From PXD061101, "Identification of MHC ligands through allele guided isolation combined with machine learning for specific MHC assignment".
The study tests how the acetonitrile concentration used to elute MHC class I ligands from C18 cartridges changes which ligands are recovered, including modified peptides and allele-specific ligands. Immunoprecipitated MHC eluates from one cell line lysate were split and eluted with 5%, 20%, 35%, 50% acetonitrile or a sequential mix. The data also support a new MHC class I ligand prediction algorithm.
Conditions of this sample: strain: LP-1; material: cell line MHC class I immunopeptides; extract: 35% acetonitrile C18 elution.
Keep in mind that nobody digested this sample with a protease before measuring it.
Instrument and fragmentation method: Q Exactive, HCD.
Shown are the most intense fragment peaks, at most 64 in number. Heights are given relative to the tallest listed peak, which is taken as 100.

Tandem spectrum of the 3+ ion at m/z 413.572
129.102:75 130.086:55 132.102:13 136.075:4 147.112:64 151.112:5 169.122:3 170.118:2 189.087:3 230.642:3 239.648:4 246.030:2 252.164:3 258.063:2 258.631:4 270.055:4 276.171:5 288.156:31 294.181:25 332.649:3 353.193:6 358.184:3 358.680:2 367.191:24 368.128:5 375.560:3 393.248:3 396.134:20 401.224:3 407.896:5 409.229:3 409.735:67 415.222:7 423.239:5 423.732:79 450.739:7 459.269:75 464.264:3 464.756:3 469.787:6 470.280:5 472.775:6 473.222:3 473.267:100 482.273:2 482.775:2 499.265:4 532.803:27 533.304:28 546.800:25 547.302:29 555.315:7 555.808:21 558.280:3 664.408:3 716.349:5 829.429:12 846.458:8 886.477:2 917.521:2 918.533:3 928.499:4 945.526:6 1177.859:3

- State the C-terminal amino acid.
  K (lysine).

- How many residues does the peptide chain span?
  It has 10 residues.

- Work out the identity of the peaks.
  129.102 = y1-18; 130.086 = y1-17; 147.112 = y1; 230.642 = b3^2; 276.171 = y2-18; 288.156 = b4^2; 294.181 = y2; 358.184 = b6-18^2; 358.680 = b6-17^2; 367.191 = b6^2; 393.248 = y3; 407.896 = precursor-17^3; 415.222 = b7-17^2; 423.732 = b7^2; 464.264 = b8-18^2; 464.756 = b8-17^2; 473.267 = b8^2; 546.800 = b9^2; 547.302 = b9^2 M+1; 558.280 = b4-17; 664.408 = y6; 716.349 = b6-17; 829.429 = b7-17; 846.458 = b7; 917.521 = y8-18; 928.499 = b8-17; 945.526 = b8

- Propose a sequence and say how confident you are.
  #1 RFRDASLVFK | 0.99

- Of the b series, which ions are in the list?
  b3, b4, b6, b7, b8 and b9.

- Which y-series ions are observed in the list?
  y1, y2, y3 and y6.